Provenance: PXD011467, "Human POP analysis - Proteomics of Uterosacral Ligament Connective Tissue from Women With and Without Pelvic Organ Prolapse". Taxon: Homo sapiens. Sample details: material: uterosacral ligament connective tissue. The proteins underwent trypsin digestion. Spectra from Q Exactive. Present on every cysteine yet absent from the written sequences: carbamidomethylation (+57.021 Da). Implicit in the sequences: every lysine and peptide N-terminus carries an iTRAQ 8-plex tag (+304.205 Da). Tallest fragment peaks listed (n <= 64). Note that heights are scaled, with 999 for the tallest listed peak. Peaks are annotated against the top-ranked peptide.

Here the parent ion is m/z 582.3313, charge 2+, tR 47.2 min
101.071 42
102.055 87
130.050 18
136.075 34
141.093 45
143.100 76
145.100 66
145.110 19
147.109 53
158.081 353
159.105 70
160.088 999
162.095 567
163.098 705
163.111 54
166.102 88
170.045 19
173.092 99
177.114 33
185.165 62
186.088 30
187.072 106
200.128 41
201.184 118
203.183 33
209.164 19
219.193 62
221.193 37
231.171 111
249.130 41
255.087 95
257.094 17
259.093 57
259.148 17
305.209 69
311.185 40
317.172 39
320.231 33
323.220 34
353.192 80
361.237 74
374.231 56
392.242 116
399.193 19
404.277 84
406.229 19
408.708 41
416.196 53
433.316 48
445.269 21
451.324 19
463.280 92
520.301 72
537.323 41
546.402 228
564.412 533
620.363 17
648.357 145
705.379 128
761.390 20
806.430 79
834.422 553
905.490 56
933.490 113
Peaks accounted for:
101.07	immonium Q
102.06	immonium E
231.17	y2
305.21	cleaved tag
392.24	b1
445.27	b2-H2O
463.28	b2
520.30	b3
620.36	a4
648.36	b4
705.38	b5
806.43	a6
834.42	b6
905.49	a7
933.49	b7
Candidate sequences: {"SAGQGEVLV": "99%"}
Modified residues: only the fixed ones
Formula: C43[13C]7H86N13[15N]O17
Monoisotopic mass: 1162.6501 Da
Precursor error: -1.7 ppm
Intensity explained: 24%
Cleavages seen: 7 of 8
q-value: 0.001
Organism: Homo sapiens
Measured neutral mass: 1162.648 Da
Cleavage: one end was not made by the enzyme
Order taken from the database: L8-V9